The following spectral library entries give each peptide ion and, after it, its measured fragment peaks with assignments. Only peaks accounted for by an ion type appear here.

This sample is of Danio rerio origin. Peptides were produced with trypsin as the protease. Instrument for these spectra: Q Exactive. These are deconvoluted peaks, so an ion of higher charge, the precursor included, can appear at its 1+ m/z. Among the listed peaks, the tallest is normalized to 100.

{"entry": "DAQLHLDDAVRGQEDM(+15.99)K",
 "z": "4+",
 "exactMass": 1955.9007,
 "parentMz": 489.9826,
 "mz": [101.071,110.071,129.102,130.086,147.112,159.076,169.061,186.087,187.071,200.103,223.156,230.150,251.150,294.148,379.208,548.271,985.505,1049.502,1100.535,1164.526,1215.552,1279.554,1328.639,1392.638,1465.697,1529.700,1753.820],
 "intensity": [13.0,37.7,33.9,7.5,16.2,100.0,4.0,5.8,30.0,4.3,12.5,25.1,27.2,32.3,4.7,9.2,10.0,13.0,10.0,7.8,10.7,15.8,22.4,16.8,29.9,48.9,58.5],
 "annotation": ["immonium Q","immonium H","y1-H2O+","y1-NH3+","y1+","a2+","b2-H2O+","internal GQ","b2+","internal AQ","internal LH-CO","y2-CH4SO+","internal LH","y2+","internal QLH","y14+++","y9-CH4SO+","y9+","y10-CH4SO+","y10+","y11-CH4SO+","y11+","y12-CH4SO+","y12+","y13-CH4SO+","y13+","y15-NH3+"]}
Match probability: 99%